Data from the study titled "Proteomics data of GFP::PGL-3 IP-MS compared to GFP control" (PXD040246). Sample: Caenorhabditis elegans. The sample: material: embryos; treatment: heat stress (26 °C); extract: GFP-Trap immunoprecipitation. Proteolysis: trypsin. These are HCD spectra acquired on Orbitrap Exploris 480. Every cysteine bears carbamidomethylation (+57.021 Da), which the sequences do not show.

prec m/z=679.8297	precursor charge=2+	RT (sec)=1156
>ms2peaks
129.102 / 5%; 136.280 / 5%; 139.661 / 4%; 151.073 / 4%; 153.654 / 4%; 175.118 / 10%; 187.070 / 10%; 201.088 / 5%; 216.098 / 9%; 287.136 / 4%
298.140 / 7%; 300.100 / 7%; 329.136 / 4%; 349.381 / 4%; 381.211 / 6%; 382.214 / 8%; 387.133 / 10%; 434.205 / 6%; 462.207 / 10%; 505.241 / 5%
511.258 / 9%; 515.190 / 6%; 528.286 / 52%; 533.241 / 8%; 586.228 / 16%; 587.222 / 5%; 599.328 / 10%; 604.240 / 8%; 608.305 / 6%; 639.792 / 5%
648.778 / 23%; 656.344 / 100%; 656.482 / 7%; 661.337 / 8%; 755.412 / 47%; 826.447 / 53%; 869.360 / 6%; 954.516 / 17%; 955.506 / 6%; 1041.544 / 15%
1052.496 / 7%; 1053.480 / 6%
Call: EGMSQAVGAPGAQR (0.99)
Modified residues: none; Calculated monoisotopic mass: 1357.6408 Da; Mass error: +2.9 ppm; Cleavages seen: 9 of 13; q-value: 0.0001; Protein: Protein SEC13 homolog (npp-20, Q9N4A7); Species: Caenorhabditis elegans; Precursor neutral mass: 1357.645 Da; Order not fixed by the main ion series: E1-G2, P10-Q13
Peaks accounted for: 175.118 y1 | 528.286 y5 | 599.328 y6 | 656.344 y7 | 755.412 y8 | 826.447 y9 | 954.516 y10 | 1041.544 y11 | 187.070 b2 | 604.240 b6 | 511.258 y5-NH3 | 300.100 b3-H2O | 387.133 b4-H2O | 515.190 b5-H2O | 586.228 b6-H2O | 216.098 SQ internal | 287.136 SQA internal